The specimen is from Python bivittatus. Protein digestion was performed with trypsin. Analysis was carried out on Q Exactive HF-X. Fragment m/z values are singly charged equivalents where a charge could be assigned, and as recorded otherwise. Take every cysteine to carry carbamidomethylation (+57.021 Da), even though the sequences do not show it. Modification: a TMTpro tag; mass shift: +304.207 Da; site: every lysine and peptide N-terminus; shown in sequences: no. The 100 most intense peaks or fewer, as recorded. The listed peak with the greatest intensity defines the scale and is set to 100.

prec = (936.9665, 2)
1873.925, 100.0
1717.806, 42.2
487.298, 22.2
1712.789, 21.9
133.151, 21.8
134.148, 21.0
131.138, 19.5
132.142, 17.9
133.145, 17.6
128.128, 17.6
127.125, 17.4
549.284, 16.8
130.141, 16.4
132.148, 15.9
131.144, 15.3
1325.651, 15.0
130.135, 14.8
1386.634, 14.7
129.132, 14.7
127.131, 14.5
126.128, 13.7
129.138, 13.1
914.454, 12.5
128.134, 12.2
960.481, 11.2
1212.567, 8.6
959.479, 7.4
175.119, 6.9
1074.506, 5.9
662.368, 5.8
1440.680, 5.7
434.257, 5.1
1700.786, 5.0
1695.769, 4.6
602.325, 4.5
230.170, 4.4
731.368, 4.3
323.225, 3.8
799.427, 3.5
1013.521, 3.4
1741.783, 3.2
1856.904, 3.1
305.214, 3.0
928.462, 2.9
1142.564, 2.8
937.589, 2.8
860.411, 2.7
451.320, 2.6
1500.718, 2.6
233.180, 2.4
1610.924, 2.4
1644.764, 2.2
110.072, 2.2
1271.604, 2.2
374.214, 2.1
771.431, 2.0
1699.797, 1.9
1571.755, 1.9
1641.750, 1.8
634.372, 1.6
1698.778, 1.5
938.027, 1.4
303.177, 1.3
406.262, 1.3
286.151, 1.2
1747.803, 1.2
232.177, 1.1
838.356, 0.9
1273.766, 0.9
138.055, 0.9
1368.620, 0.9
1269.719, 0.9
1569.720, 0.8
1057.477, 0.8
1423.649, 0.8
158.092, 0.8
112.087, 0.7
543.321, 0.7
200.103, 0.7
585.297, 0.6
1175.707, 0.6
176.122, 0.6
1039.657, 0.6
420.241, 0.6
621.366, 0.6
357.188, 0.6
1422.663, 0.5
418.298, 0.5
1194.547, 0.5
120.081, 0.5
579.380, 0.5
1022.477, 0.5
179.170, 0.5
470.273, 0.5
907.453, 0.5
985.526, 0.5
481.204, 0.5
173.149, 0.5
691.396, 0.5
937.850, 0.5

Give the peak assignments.
175.119 → y1+
303.177 → y2+
374.214 → y3+
487.298 → y4+
602.325 → y5+
731.368 → y6+
860.411 → y7+
959.479 → y8+
1074.506 → y9+
434.257 → b1+
549.284 → b2+
662.368 → b3+
799.427 → b4+
914.454 → b5+
1013.521 → b6+
1142.564 → b7+
1271.604 → b8+
1386.634 → b9+
158.092 → y1-NH3+
286.151 → y2-NH3+
357.188 → y3-NH3+
470.273 → y4-NH3+
585.297 → y5-NH3+
1057.477 → y9-NH3+
1194.547 → y10-NH3+
1368.620 → b9-H2O+
406.262 → a1+
634.372 → a3+
771.431 → a4+
985.526 → a6+
928.462 → prec-NH3++
481.204 → int DIHD
110.072 → immonium H
112.087 → immonium R-NH3
305.214 → cleaved tag
126.128 → reporter ion
127.125 → reporter ion
127.131 → reporter ion
128.128 → reporter ion
128.134 → reporter ion
129.132 → reporter ion
129.138 → reporter ion
130.135 → reporter ion
130.141 → reporter ion
131.138 → reporter ion
131.144 → reporter ion
132.142 → reporter ion
132.148 → reporter ion
133.145 → reporter ion
133.151 → reporter ion
134.148 → reporter ion
176.122 → y1+ 13C

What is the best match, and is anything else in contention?
EDIHDVEEDLAQR
How sure: 0.99

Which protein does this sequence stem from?
Gamma-adducin-like isoform X1 (LOC103050853, A0A9F2WI48), residues 98 to 110.

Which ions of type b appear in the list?
b1, b2, b3, b4, b5, b6, b7, b8 and b9.